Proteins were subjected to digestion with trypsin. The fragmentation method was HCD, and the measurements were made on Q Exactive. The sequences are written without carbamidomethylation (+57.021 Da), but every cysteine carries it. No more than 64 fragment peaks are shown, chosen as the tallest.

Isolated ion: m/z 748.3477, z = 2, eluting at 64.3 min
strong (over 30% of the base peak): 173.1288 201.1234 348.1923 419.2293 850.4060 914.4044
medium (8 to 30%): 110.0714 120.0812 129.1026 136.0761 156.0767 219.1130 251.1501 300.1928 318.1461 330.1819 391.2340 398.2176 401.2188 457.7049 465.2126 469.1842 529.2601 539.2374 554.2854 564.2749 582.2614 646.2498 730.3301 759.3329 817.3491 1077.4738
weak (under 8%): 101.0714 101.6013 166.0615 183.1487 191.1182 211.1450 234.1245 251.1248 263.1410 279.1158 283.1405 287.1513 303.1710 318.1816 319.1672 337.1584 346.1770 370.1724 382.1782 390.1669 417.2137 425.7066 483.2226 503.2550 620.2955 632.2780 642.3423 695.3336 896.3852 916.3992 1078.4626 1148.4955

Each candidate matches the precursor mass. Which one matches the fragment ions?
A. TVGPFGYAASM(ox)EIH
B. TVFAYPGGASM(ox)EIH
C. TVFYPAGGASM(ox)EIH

B fits best.

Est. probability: 0.99
Peak assignments:
m/z 110.07: immonium H
m/z 120.08: immonium F
m/z 136.08: immonium Y
m/z 156.08: y1
m/z 173.13: a2
m/z 191.12: int FA-CO
m/z 201.12: b2
m/z 219.11: int FA
m/z 251.15: y2-H2O
m/z 283.14: int PGGA
m/z 318.15: int YPG
m/z 318.18: int VFA
m/z 330.18: b3-H2O
m/z 348.19: b3
m/z 370.17: int PGGAS
m/z 382.18: int FAY
m/z 390.17: int M(ox)EI
m/z 391.23: a4
m/z 401.22: b4-H2O
m/z 419.23: b4
m/z 425.71: y9-CH4SO(2+)
m/z 457.70: y9(2+)
m/z 539.24: y10(2+)
m/z 817.35: y8
m/z 850.41: y9-CH4SO
m/z 896.39: y9-H2O
m/z 914.40: y9
m/z 1077.47: y10
m/z 1148.50: y11